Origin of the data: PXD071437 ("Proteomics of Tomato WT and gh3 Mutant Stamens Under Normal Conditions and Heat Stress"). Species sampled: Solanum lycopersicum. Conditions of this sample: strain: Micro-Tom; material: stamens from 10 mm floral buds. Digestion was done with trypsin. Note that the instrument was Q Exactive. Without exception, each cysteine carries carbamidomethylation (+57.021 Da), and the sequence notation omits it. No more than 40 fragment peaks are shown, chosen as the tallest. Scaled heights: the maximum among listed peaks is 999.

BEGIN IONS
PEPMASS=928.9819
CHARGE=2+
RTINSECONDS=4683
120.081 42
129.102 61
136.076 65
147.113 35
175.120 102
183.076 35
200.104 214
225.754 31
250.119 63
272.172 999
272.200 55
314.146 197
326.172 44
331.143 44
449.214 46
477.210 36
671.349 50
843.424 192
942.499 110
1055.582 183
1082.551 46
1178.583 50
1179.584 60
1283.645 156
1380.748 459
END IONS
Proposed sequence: AQNYPDILVTAGLNDPR [99%]
Mods: none; Elemental formula: C81H129N23O27; Precursor error: +3.5 ppm; Cleavages seen: 9 of 16; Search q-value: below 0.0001; From protein: Prolyl endopeptidase (A0A3Q7EYH9); Species: Solanum lycopersicum; Neutral mass: 1855.949 Da
Ions assigned:
| m/z | ion |
|---|---|
| 272.172 | y2 |
| 1380.748 | y13 |
| 200.104 | b2 |
| 314.146 | b3 |
| 843.424 | y8 |
| 1055.582 | y10 |
| 942.499 | y9 |
| 175.120 | y1 |
| 136.076 | imm(Y) |
| 671.349 | y6 |
| 449.214 | a4 |
| 326.172 | int. PDI |
| 477.210 | b4 |
| 183.076 | b2-NH3 |